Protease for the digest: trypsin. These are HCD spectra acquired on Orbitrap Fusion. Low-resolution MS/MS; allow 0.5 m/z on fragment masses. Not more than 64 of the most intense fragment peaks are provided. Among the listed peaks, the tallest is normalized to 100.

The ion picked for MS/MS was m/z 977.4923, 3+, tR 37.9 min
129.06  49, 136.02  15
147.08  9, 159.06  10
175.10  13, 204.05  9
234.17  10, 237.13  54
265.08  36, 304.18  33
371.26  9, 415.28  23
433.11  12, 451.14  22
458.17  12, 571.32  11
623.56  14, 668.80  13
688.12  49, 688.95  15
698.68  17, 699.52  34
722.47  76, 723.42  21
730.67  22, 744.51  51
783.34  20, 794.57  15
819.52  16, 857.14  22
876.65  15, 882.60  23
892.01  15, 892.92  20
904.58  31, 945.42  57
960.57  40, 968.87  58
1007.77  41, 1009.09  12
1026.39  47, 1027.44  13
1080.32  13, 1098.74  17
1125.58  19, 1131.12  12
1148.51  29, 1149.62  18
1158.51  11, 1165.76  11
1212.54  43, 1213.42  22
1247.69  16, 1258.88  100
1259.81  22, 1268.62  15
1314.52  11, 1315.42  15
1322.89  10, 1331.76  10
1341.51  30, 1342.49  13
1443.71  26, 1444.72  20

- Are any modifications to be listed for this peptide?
  No modifications to list.

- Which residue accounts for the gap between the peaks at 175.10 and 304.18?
  Spacing 129.08 -> glutamate (E), residue mass 129.04.

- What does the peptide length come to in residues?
  Residues: 26.

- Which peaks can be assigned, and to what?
  175.10 y1 | 304.18 y2 | 904.58 y7 | 1148.51 y9 | 1443.71 y12 | 722.47 y12(2+) | 1007.77 y18(2+) | 1258.88 y22(2+) | 1322.89 y23(2+) | 159.06 b2 | 415.28 b4 | 1158.51 b11 | 623.56 b12(2+) | 688.12 b13(2+) | 744.51 b14(2+) | 892.01 b17(2+) | 1247.69 y10 or b23-H2O(2+) | 136.02 Imm-Y | 1149.62 y9 13C | 1444.72 y12 13C

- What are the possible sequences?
  ASKKPELYPSGSEIPVVEDEEKVDER (prob. 99%)

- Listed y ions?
  y1, y2, y7, y9, y12, y18, y22 and y23.

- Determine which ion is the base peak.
  The m/z 1258.88 peak is y22(2+), meaning the last 22 residues (PELYPSGSEIPVVEDEEKVDER), charge 2+.

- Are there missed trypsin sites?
  Yes; the enzyme missed 2, after K3 and K22.